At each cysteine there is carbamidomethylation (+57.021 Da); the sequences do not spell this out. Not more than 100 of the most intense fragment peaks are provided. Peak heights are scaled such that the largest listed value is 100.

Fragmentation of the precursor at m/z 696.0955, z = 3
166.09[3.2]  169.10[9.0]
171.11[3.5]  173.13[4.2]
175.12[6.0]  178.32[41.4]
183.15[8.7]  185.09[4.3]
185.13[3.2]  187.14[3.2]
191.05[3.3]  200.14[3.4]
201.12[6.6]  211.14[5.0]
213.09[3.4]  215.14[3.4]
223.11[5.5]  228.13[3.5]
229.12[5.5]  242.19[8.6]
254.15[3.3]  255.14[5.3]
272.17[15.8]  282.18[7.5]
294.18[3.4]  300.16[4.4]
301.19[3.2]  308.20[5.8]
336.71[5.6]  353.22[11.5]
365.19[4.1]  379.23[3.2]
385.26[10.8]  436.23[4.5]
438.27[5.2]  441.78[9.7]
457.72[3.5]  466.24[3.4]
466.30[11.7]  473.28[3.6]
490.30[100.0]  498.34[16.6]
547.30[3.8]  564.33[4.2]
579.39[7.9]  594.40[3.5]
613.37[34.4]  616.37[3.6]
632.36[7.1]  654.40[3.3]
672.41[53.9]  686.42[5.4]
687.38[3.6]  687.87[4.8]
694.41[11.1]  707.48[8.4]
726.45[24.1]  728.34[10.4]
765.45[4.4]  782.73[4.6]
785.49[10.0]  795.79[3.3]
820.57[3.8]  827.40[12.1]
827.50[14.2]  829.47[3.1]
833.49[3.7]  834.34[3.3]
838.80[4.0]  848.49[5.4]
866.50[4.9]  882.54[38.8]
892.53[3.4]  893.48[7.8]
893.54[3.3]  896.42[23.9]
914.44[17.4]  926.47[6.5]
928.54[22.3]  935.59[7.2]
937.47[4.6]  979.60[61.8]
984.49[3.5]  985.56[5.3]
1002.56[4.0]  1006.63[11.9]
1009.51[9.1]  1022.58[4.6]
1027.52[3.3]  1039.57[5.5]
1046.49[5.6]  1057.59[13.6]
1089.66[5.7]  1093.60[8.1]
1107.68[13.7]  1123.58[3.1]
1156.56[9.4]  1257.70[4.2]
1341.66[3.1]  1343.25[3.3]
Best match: LKPALALLDATPPLPPALFK
Confidence: 0.35
Alternatives: LKPALAILDATPPLPPALFK, 0.30; LKPAIALLDATPPLPPALFK, 0.30
I/L variants: identical fragment masses.
Fragment ions, assuming the first: 242.19 b2, 282.18 int. PAL, 294.18 y2, 300.16 int. LDA, 308.20 int. PPL, 336.71 y6 2+, 353.22 int. PALA, 379.23 int. LPPA, 441.78 y8 2+, 466.30 int. PALAL, 490.30 y9 2+, 579.39 int. PALALL, 594.40 b6, 672.41 y6, 707.48 b7, 785.49 y7, 820.57 b8, 882.54 y8, 935.59 b9, 979.60 y9, 1006.63 b10, 1089.66 b11-H2O, 1107.68 b11
Another precursor seems to contribute: NLHTFDVSLETTLDLLPR (3+), giving 175.12 y1, 228.13 b2, 272.17 y2, 365.19 b3, 385.26 y3, 466.24 b4, 498.34 y4, 613.37 y5, 726.45 y6, 728.34 b6, 827.40 b7, 827.50 y7, 914.44 b8, 928.54 y8, 1027.52 b9, 1057.59 y9, 1156.56 b10, 1257.70 y11

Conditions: Experimental condition: organism: Homo sapiens; method: Orbitrap Fusion Lumos, trypsin digest, EThcD. For digestion, trypsin was used. Precursors were fragmented using HCD.